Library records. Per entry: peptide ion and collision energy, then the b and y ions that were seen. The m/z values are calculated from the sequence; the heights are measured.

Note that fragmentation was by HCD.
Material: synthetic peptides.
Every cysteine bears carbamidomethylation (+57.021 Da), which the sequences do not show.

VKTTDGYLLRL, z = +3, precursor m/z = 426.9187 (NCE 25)
132.1019/1 = y1
201.1472/2 = y3++
228.1707/3 = b2
257.6892/17 = y4++
273.1501/1 = b5++
288.2030/15 = y2
301.6609/2 = b6++
329.2183/1 = b3
339.2209/4 = y5++
367.7316/1 = y6++
383.1925/2 = b7++
401.2871/100 = y3
430.2660/1 = b4
439.7346/1 = b8++
514.3712/88 = y4
526.2928/1 = y9++
545.2930/4 = b5
574.3271/1 = b10++
590.3402/12 = y10++
602.3144/15 = b6
677.4344/5 = y5
734.4559/4 = y6
765.3777/22 = b7
849.4828/2 = y7
878.4618/1 = b8
950.5306/1 = y8
1051.5782/1 = y9

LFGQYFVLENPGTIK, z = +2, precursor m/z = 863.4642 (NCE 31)
147.1128/11 = y1
260.1969/17 = y2
261.1598/66 = b2
318.1812/18 = b3
446.2398/26 = b4
515.3188/90 = y5
629.3617/53 = y6
758.4043/43 = y7
871.4883/100 = y8
970.5568/90 = y9
1117.6252/96 = y10
1280.6885/65 = y11
1465.7686/20 = y13

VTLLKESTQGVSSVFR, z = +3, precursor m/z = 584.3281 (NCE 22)
175.1190/5 = y1
201.1234/51 = b2
298.1635/6 = y5++
314.2074/4 = b3
322.1874/5 = y2
347.6978/4 = y6++
376.2085/2 = y7++
421.2558/6 = y3
427.2915/7 = b4
440.2378/8 = y8++
490.7616/5 = y9++
500.7873/9 = b9++
508.2878/24 = y4
529.2980/23 = b10++
578.8323/13 = b11++
595.3198/100 = y5
622.3483/9 = b12++
662.8464/17 = y12++
694.3882/9 = y6
719.3884/34 = y13++
751.4097/43 = y7
775.9305/92 = y14++
826.4543/23 = y15++
872.5088/6 = b8
879.4683/5 = y8
1000.5673/3 = b9
1057.5887/15 = b10

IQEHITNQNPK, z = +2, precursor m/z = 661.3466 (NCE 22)
242.1499/24 = b2
244.1656/56 = y2
476.2540/19 = y8++
508.2514/19 = b4
540.7753/100 = y9++
600.3100/14 = y5
604.8046/36 = y10++
621.3355/66 = b5
701.3577/100 = y6
722.3832/14 = b6
814.4418/23 = y7
951.5007/50 = y8
1078.5276/22 = b9
1080.5432/52 = y9

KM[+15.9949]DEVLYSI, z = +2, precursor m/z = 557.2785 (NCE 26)
132.1019/29 = y1
219.1339/98 = y2
276.1376/1 = b2
366.6835/4 = b6++
382.1973/15 = y3
391.1646/2 = b3
448.2151/7 = b7++
491.7311/10 = b8++
495.2813/2 = y4
520.2072/4 = b4
619.2756/30 = b5
732.3597/100 = b6
895.4230/92 = b7
982.4550/32 = b8

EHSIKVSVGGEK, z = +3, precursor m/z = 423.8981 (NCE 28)
147.1128/17 = y1
245.1370/1 = y5++
267.1088/33 = b2
276.1554/4 = y2
288.6530/3 = y6++
333.1768/8 = y3
338.1872/3 = y7++
347.6978/5 = b6++
354.1408/11 = b3
390.1983/68 = y4
402.2347/21 = y8++
458.7767/5 = y9++
467.2249/7 = b4
489.2667/34 = y5
502.2928/47 = y10++
562.2908/6 = b11++
570.8222/5 = y11++
576.2988/100 = y6
595.3198/6 = b5
675.3672/33 = y7
803.4622/14 = y8

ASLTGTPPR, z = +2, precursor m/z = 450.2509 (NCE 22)
159.0764/12 = b2
175.1190/2 = y1
272.1605/11 = b3
314.6743/4 = y6++
369.2245/49 = y3
371.2163/24 = y7++
373.2082/30 = b4
414.7323/3 = y8++
430.2296/4 = b5
470.2722/21 = y4
527.2936/94 = y5
531.2773/5 = b6
628.3301/100 = b7
628.3413/100 = y6
741.4254/14 = y7
828.4574/2 = y8

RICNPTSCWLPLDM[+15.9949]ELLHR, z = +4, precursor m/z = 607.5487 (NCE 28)
175.1190/8 = y1
270.1924/2 = b2
312.1779/4 = y2
321.1630/3 = b5++
348.1832/2 = y8+++
371.6869/16 = b6++
380.5341/9 = y9+++
415.2029/3 = b7++
418.2288/2 = y10+++
425.2619/8 = y3
430.2231/6 = b3
465.2291/6 = y7++
480.2552/2 = y11+++
533.5988/4 = y12+++
544.2661/59 = b4
570.2975/100 = y9++
626.8395/30 = y10++
628.6429/7 = y15+++
719.8792/17 = y11++
742.3665/8 = b6
799.8945/12 = y12++
814.4240/6 = y6
829.3985/7 = b7
843.4105/36 = y13++
893.9344/3 = y14++
929.4509/5 = y7
989.4291/6 = b8
1139.5878/30 = y9
1175.5084/5 = b9
1252.6719/2 = y10

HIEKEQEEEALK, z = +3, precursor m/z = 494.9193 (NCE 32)
147.1128/100 = y1
251.1503/75 = b2
260.1969/17 = y2
319.1689/14 = b5++
331.2340/13 = y3
380.1928/19 = b3
512.2407/29 = b8++
552.2826/23 = y9++
576.7620/31 = b9++
589.3192/17 = y5
612.2806/59 = b10++
616.8039/40 = y10++
673.3459/45 = y11++
718.3618/26 = y6

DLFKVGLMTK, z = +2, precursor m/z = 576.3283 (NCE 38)
147.1128/43 = y1
229.1183/58 = b2
248.1605/68 = y2
376.1867/9 = b3
379.2010/34 = y3
388.7386/13 = y7++
462.2728/13 = y8++
492.2850/11 = y4
503.2755/1 = b9++
504.2816/3 = b4
518.8148/3 = y9++
549.3065/70 = y5
603.3501/15 = b5
648.3749/100 = y6
660.3715/12 = b6
773.4556/12 = b7
776.4698/63 = y7
904.4961/3 = b8
923.5383/39 = y8